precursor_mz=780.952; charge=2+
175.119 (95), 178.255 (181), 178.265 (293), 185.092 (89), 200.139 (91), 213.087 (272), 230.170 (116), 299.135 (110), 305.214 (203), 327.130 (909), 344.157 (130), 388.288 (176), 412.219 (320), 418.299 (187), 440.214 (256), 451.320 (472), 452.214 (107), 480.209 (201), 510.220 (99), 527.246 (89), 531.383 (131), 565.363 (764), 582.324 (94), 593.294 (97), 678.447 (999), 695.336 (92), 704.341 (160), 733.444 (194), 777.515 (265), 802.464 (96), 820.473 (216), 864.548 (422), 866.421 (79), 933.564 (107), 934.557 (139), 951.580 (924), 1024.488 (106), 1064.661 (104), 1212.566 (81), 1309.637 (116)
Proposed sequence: GLPDNISSVLNK(+304.21)
Probability correct: 99%
Calculated mass: 1559.8844 Da; Explained intensity: 67%; Backbone bonds with an ion: 7 of 11; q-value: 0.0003; Protein match: UTP--glucose-1-phosphate uridylyltransferase (Ugp2, Q91ZJ5); Residues: 96-107
Interpreted peaks: y3 678.447, y6 951.580, PDN internal 327.130, y2 565.363, y1 451.320, y5 864.548, PD internal 213.087, y4 777.515, LPDN internal 440.214, whole tag 305.214, b5-17 480.209, y6-17 934.557, y6-18 933.564, y7 1064.661, b6-17 593.294, PDNIS internal 527.246, PD-28 internal 185.092, b9-17 866.421

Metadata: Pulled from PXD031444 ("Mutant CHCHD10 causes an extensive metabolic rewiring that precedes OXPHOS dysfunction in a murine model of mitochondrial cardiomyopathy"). The material is from Mus musculus. Experimental condition: material: heart. Protein digestion was performed with trypsin. Spectra from Orbitrap Fusion Lumos, fragmentation method HCD.